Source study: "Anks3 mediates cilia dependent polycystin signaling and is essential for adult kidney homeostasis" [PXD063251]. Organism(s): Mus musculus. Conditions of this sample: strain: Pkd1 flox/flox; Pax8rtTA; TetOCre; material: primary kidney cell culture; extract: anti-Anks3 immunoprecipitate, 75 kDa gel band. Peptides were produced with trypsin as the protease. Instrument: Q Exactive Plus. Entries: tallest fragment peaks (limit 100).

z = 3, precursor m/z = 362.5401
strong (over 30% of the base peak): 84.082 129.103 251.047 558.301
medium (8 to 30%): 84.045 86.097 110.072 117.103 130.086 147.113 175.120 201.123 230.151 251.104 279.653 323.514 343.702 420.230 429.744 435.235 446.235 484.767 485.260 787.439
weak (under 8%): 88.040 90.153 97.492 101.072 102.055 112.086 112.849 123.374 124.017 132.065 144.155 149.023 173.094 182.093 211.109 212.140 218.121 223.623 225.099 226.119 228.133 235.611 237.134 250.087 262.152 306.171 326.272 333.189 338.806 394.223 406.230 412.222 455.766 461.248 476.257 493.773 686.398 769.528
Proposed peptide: VQATKPQASR - 0.99
Molecular formula: C45H80N16O15
Mass error: -0.4 ppm
Intensity explained: 41%
Bonds covered: 9 of 9
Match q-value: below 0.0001
Organism: Mus musculus
Observed mass: 1084.598 Da
Stretches of unproven order: none
Fragment assignments: 84.045 immonium Q-NH3, 84.082 immonium K-NH3, 101.072 immonium Q, 112.086 immonium R-NH3, 175.120 y1, 211.109 b2-NH3, 228.133 b2, 262.152 y2, 279.653 y5 2+, 333.189 y3, 343.702 y6 2+, 394.223 y7 2+, 429.744 y8 2+, 461.248 y4, 484.767 y9-H2O 2+, 485.260 y9-NH3 2+, 493.773 y9 2+, 558.301 y5, 686.398 y6, 787.439 y7